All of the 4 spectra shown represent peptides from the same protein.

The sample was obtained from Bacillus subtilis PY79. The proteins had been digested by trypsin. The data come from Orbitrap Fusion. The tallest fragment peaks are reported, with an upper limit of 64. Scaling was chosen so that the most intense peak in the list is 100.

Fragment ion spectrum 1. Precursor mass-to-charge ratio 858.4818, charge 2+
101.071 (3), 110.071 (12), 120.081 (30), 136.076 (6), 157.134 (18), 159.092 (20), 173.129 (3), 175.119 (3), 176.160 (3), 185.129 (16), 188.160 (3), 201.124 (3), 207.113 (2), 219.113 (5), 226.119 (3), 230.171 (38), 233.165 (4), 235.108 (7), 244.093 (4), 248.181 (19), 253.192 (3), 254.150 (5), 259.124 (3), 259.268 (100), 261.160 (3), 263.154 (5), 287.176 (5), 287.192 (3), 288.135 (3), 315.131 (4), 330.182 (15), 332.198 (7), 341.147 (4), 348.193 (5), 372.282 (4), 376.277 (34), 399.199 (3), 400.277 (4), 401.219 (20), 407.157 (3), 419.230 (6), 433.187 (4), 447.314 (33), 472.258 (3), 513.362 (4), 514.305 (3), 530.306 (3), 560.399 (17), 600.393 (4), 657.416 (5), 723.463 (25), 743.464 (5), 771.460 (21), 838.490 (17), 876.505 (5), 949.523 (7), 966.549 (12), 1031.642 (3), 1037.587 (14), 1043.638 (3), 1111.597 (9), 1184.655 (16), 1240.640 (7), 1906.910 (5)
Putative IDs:
#1 ALFSIFAQDYLAK(+229.16) 0.99
Labelled peaks: immonium Q at 101.071 | immonium F at 120.081 | immonium Y at 136.076 | a2 at 157.134 | int(SI-CO) at 173.129 | b2 at 185.129 | int(SI) at 201.124 | int(FS-CO) at 207.113 | int(FA) at 219.113 | cleaved tag at 230.171 | int(LF-CO) at 233.165 | int(FS) at 235.108 | int(QD) at 244.093 | int(LF) at 261.160 | int(AQD) at 315.131 | int(LFS-H2O) at 330.182 | b3 at 332.198 | int(LFS) at 348.193 | y1 at 376.277 | b4-H2O at 401.219 | int(QDY) at 407.157 | b4 at 419.230 | y2 at 447.314 | b5-H2O at 514.305 | y3 at 560.399 | y4 at 723.463 | y5 at 838.490 | y6-NH3 at 949.523 | y6 at 966.549 | y7 at 1037.587 | y8 at 1184.655

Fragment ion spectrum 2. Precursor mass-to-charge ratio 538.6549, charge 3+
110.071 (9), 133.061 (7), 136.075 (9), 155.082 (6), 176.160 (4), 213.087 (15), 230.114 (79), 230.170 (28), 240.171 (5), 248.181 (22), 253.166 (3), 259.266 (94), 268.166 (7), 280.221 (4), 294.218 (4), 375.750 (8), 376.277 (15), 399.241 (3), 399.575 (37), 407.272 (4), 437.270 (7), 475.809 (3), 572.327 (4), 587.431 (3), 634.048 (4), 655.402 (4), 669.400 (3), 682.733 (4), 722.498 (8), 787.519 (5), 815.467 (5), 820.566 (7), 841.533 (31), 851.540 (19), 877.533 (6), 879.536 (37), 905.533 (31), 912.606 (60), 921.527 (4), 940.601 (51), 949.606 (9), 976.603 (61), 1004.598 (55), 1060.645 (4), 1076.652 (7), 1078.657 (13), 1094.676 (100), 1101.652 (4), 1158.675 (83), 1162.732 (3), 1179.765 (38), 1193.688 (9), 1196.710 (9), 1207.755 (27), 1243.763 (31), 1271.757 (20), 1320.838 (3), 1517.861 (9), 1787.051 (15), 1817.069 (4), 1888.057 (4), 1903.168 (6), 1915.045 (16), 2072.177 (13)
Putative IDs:
#1 (+229.16)-K(+229.16)GM(+15.99)NVPGILPN 0.99
Labelled peaks: y1 at 133.061 | y2-NH3 at 213.087 | y2 at 230.114 | cleaved tag at 230.170 | int(PGI) at 268.166 | b1^2+ at 294.218 | b1 at 587.431 | b4-CH4SO at 841.533 | a4 at 877.533 | b4 at 905.533 | b5-CH4SO at 940.601 | a5 at 976.603 | b5 at 1004.598 | b7-CH4SO at 1094.676 | b6 at 1101.652 | b7 at 1158.675 | b8-CH4SO at 1207.755 | a8 at 1243.763 | b8 at 1271.757 | b9-CH4SO at 1320.838

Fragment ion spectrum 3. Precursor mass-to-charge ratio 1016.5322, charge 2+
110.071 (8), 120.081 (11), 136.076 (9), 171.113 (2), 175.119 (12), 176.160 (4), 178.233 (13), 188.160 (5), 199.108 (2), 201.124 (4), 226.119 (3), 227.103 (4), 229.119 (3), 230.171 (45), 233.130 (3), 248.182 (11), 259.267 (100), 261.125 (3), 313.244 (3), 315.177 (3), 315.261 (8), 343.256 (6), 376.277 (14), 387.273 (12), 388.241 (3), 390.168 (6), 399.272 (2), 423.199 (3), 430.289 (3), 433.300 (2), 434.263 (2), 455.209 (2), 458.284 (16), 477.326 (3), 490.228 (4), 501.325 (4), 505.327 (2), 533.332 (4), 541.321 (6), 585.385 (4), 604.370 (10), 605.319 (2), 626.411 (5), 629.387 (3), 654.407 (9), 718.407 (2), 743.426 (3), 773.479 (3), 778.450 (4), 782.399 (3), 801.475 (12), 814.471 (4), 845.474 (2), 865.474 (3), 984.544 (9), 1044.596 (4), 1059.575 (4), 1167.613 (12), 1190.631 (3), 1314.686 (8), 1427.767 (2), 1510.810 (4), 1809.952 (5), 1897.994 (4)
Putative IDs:
#1 (+229.16)-IDM(+15.99)LFPYELYDVIR 0.99
Labelled peaks: immonium F at 120.081 | immonium Y at 136.076 | y1 at 175.119 | cleaved tag at 230.171 | a1 at 315.261 | b1 at 343.256 | y3 at 387.273 | int(PYE) at 390.168 | a2 at 430.289 | b2 at 458.284 | b3-CH4SO at 541.321 | b3 at 605.319 | b4-CH4SO at 654.407 | b4 at 718.407 | y6 at 778.450 | b5-CH4SO at 801.475 | b5 at 865.474 | parent-CH4SO^2+ at 984.544 | y9 at 1167.613 | b8-CH4SO at 1190.631 | y10 at 1314.686 | y11 at 1427.767 | y12-CH4SO at 1510.810

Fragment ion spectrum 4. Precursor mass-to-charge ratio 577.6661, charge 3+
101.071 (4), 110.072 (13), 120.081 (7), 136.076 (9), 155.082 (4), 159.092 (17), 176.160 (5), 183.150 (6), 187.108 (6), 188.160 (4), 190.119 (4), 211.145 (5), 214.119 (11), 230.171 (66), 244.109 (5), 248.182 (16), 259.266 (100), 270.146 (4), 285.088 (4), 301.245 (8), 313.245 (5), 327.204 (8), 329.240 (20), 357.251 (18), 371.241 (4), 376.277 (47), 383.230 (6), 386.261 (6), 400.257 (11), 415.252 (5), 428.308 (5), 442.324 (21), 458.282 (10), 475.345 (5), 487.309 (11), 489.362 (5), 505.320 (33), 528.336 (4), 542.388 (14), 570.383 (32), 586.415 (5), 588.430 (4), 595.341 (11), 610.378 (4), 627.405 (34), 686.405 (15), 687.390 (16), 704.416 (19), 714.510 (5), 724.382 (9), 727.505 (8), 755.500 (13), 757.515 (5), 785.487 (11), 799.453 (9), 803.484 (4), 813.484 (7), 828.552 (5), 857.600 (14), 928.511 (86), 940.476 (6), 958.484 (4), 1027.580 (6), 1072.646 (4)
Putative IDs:
#1 (+229.16)-VLQGWDVQAEK(+229.16) 0.99
Labelled peaks: immonium Q at 101.071 | immonium W at 159.092 | cleaved tag at 230.171 | int(GW) at 244.109 | a1 at 301.245 | b1 at 329.240 | y1 at 376.277 | b2 at 442.324 | y2-H2O at 487.309 | y2 at 505.320 | a3 at 542.388 | b3 at 570.383 | b4-NH3 at 610.378 | b4 at 627.405 | y4-H2O at 686.405 | y4-NH3 at 687.390 | y4 at 704.416 | a5 at 785.487 | y5 at 803.484 | b5 at 813.484 | b6 at 928.511 | b7 at 1027.580

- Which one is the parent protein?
  Spore coat protein I (cotI, O34656).

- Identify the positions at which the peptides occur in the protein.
  VLQGWDVQAEK (37-47), ALFSIFAQDYLAK (81-93), KGMNVPGILPN (94-104), IDMLFPYELYDVIR (312-325).

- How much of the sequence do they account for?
  They account for 49 of the protein's 357 residues (14%).